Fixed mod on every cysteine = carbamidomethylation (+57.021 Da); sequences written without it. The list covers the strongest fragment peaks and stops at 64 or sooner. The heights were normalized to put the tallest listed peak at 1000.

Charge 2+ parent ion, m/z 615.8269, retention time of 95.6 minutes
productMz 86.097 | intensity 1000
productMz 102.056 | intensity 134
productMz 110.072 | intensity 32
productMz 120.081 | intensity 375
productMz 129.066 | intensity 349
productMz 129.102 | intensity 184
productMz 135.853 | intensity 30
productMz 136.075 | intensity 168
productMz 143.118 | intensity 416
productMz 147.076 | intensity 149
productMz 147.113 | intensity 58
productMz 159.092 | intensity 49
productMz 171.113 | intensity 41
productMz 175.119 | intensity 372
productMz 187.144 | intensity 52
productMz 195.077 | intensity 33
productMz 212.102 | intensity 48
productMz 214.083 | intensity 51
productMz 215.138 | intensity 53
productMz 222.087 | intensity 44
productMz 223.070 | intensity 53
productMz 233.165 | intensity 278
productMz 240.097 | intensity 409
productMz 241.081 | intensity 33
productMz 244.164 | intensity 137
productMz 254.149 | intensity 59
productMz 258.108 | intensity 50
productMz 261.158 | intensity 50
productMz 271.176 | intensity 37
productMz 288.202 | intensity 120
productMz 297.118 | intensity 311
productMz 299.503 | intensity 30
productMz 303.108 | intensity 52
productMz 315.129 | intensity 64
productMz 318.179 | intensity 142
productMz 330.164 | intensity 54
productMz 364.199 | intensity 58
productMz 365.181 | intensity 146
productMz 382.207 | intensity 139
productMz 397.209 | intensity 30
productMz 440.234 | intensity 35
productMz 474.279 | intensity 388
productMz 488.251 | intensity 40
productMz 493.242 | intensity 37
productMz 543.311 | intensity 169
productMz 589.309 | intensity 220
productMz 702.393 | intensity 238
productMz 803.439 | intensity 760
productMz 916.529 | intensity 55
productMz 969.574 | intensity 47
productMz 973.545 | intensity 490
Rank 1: EQGITLDWIR
Match probability: 99%
Elemental formula: C55H87N15O17; Monoisotopic mass: 1229.6404 Da; Bonds covered: 8 of 9; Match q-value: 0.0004
Matched peaks: 86.097 is imm L/I | 102.056 is a1 | 143.118 is internal-GI-CO | 159.092 is imm W | 171.113 is internal-GI | 175.119 is y1 | 187.144 is internal-IT-CO | 215.138 is internal-IT | 240.097 is b2-H2O | 241.081 is b2-NH3 | 258.108 is b2 | 271.176 is y2-NH3 | 288.202 is y2 | 297.118 is b3-H2O | 315.129 is b3 | 330.164 is internal-TLD | 474.279 is y3 | 589.309 is y4 | 702.393 is y5 | 803.439 is y6 | 916.529 is y7 | 973.545 is y8

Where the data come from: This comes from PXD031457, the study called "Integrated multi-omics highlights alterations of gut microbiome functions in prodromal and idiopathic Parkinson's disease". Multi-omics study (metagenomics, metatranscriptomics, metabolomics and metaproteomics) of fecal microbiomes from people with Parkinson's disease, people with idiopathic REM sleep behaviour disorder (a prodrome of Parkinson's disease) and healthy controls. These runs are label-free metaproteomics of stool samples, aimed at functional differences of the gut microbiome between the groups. Conditions of this sample: organism: human gut metagenome; material: feces. The proteins underwent trypsin digestion. Mass spectrometer used: Q Exactive HF.